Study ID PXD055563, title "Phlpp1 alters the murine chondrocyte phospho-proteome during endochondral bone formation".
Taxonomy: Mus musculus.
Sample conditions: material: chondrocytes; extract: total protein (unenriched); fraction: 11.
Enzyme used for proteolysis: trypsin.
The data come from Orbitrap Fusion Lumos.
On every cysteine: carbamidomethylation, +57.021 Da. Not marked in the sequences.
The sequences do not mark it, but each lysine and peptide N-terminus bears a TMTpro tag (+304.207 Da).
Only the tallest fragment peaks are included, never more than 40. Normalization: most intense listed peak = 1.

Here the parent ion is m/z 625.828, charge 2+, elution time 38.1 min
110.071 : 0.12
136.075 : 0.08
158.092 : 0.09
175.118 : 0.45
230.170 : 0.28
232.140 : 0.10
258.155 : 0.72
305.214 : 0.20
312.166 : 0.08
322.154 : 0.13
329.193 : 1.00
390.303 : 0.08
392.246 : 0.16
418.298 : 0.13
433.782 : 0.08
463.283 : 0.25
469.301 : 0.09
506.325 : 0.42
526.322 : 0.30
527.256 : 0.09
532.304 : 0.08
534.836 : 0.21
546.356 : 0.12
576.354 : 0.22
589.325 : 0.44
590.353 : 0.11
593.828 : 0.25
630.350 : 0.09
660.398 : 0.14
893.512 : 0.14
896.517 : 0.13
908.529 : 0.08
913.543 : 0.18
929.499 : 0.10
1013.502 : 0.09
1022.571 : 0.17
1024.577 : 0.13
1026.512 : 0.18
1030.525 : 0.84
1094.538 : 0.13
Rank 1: LQNPGDM[Oxidation]R
Estimated confidence: fairly confident, 90%
Mods: oxidation on M7
Formula: C45[13C]7H88N14[15N]2O17S
Calculated mass: 1249.6410 Da
Explained intensity: 29%
Bond coverage: 5 of 7
From protein: DNA-directed RNA polymerase I subunit RPA49 (Polr1e, Q8K202)
Measured neutral mass: 1249.641 Da
Peak annotations:
ion	m/z
y1-NH3	158.092
y1	175.118
y2-CH4SO	258.155
intact tag	305.214
y2	322.154
a1	390.303
b1	418.298
y5-CH4SO	527.256
b2	546.356
precursor-CH4SO 2+	593.828
b3	660.398
b6	929.499